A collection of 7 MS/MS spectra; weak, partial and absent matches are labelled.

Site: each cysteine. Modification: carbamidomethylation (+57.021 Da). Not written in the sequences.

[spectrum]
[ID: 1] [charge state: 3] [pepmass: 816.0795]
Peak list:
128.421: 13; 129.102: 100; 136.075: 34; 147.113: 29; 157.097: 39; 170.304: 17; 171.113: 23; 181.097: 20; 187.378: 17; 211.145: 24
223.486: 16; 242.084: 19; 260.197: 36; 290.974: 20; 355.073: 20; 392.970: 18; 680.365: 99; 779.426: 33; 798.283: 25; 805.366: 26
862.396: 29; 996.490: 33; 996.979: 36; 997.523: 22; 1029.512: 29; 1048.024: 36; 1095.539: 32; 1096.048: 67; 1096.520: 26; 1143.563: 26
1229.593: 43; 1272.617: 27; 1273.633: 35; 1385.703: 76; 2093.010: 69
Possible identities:
* GVVPTAYEDKLENSYVYQELK with an M+1 precursor	0.99
PTMs: none
Elemental formula: C111H169N25O37
Theoretical neutral mass: 2444.2111 Da
Bonds covered: 12 of 20
Taxon: Trichoplusia ni
Order not fixed by the main ion series: G1-V2, A6-K10, S14-Y15, Y17-E19
Peak identities: 129.102 [a2]; 680.365 [y5]; 1385.703 [y11]; 2093.010 [y17]; 1096.048 [y18²⁺ isotope]; 157.097 [b2]; 260.197 [y2]; 136.075 [immonium Y]; 779.426 [y6]; 996.490 [y16²⁺]; 1095.539 [y18²⁺]; 1029.512 [y8]; 147.113 [y1]; 1272.617 [y10]; 1143.563 [y9]

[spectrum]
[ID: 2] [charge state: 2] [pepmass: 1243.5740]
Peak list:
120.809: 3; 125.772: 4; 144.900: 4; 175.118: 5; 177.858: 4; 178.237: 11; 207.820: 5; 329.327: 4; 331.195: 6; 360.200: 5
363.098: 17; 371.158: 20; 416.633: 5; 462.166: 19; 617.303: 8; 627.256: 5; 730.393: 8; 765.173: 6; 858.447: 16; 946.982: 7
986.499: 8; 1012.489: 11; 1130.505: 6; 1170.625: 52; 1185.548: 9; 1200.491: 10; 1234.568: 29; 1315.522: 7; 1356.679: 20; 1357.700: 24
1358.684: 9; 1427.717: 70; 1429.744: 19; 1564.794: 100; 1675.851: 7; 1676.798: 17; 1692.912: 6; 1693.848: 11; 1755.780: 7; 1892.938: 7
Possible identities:
* DSCVMAQQ[+0.9840]HAADLAQQLQEANR with an M+1 precursor	0.75
* DSCVMAQ[+0.9840]QHAADLAQQLQEANR with an M+1 precursor	0.15
Taxon: Trichoplusia ni
Peak identities (best match): 1564.794 [y14]; 1427.717 [y13]; 1170.625 [y10]; 1234.568 [precursor-NH3²⁺]; 1356.679 [y12]; 462.166 [b4]; 363.098 [b3]; 1676.798 [y15-NH3]; 858.447 [y7]; 1012.489 [y18²⁺]; 1693.848 [y15]; 1200.491 [b11]; 1185.548 [y21²⁺]; 986.499 [y8]; 617.303 [y5]; 730.393 [y6]; 1892.938 [y17]; 1315.522 [b12]; 946.982 [y17²⁺]; 175.118 [y1]; 360.200 [y3]

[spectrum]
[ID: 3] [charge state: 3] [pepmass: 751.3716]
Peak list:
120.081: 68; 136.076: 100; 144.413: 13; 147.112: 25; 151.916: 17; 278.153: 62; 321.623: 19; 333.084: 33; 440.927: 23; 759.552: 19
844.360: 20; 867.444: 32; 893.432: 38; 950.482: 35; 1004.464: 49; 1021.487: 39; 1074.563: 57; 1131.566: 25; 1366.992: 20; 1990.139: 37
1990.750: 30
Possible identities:
* VPETEPTITYVQCDGLAVMK with an M+1 precursor	0.90
PTMs: only the fixed ones
Elemental formula: C98H159N23O33S2
Theoretical neutral mass: 2250.0912 Da
Bonds covered: 6 of 19
Taxon: Trichoplusia ni
Order not fixed by the main ion series: V1-I8, T9-Y10, C13-V18
Peak identities: 136.076 [immonium Y]; 278.153 [y2]; 1004.464 [y9-NH3]; 1021.487 [y9]; 893.432 [y8]; 950.482 [b9-H2O]; 333.084 [internal-CDG]; 867.444 [b8]; 147.112 [y1]; 1131.566 [b10]

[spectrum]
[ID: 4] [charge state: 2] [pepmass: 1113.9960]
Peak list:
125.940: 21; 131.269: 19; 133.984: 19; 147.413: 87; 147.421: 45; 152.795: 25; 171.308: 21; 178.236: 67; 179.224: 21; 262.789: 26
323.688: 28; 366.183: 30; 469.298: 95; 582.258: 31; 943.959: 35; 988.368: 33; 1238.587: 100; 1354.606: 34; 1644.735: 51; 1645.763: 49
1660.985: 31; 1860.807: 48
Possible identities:
* DIHSEYQDSSTGSELSESVR with an M+1 precursor	0.60
* another sequence or form	0.40
Peak identities: 1238.587 [y12]; 1644.735 [y15]; 1860.807 [y17]; 582.258 [b5]; 366.183 [b3]

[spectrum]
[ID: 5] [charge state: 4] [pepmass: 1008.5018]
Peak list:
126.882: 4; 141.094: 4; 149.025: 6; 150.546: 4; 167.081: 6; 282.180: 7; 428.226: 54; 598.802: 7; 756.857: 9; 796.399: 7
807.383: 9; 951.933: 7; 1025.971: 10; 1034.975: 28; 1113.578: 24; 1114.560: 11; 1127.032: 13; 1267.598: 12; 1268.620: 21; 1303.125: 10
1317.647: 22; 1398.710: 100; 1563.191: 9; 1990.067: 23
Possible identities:
* RVGN[+0.9840]GPVDTREESNTPQETPSPLAVPSTPDLEVQTSPK	0.55
* another sequence or form	0.45
Peak identities: 1398.710 [y13]; 428.226 [b4]; 1034.975 [b19²⁺]; 1113.578 [y10]; 1127.032 [b21²⁺]; 1267.598 [b24²⁺]; 1025.971 [b19-H2O²⁺]; 756.857 [b14²⁺]; 807.383 [b15²⁺]; 282.180 [internal-PLA]; 796.399 [b8]; 598.802 [y11-H2O²⁺]

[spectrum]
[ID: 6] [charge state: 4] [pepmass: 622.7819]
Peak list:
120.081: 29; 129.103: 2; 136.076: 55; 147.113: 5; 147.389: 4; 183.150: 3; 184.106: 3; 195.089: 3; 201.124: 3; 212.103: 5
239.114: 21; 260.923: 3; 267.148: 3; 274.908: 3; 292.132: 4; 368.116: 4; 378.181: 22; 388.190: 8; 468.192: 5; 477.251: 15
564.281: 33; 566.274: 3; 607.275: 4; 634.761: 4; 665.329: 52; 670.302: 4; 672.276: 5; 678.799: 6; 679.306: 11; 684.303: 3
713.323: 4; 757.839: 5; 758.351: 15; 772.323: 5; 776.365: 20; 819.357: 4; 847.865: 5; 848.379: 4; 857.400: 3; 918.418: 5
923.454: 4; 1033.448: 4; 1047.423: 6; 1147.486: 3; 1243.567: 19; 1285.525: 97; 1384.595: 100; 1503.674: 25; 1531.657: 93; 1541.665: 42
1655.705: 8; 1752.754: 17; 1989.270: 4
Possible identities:
* THNDFGFVDHDVFYQTSVCAK with an M+1 precursor	0.99
PTMs: only the fixed ones
Elemental formula: C111H155N29O35S
Theoretical neutral mass: 2486.0961 Da
Bonds covered: 15 of 20
Taxon: Trichoplusia ni
Order not fixed by the main ion series: T1-H2, N3-D4, F5-G6, H10-D11, C19-A20
Peak identities: 1384.595 [b12]; 1285.525 [b11]; 1531.657 [b13]; 136.076 [immonium Y]; 665.329 [y6]; 564.281 [y5]; 120.081 [immonium F]; 1503.674 [a13]; 378.181 [y3]; 239.114 [b2]; 776.365 [y7-NH3]; 477.251 [y4]; 388.190 [y7-H2O²⁺]; 468.192 [b4]; 918.418 [b8]; 147.113 [y1]; 847.865 [b14²⁺]; 672.276 [b6]; 1033.448 [b9]; 819.357 [b7]; 634.761 [b11-NH3²⁺]; 292.132 [internal-YQ]; 201.124 [y2-NH3]; 129.103 [y1-H2O]

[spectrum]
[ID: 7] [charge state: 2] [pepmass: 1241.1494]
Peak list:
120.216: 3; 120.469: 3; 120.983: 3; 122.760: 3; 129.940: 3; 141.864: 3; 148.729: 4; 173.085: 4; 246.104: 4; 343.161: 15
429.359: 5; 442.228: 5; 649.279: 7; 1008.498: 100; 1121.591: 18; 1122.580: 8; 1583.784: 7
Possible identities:
* VNEVTIQLYEAVIPETSAYVNK with an M+1 precursor	0.60
* another sequence or form	0.40
Peak identities: 1008.498 [y9]; 1121.591 [y10]; 343.161 [b3]; 649.279 [internal-PETSAY]; 1583.784 [y14]; 442.228 [b4]

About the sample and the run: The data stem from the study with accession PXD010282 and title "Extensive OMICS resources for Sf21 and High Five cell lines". Organisms in this study: Spodoptera frugiperda and Trichoplusia ni. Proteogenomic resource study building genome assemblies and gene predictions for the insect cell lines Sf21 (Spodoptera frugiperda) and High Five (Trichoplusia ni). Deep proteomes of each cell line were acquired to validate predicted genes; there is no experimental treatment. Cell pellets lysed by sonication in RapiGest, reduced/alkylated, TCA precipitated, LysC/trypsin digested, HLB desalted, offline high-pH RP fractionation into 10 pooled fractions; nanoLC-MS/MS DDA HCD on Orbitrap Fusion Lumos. The peptides result from digestion with trypsin. These are deconvoluted peaks, so an ion of higher charge, the precursor included, can appear at its 1+ m/z.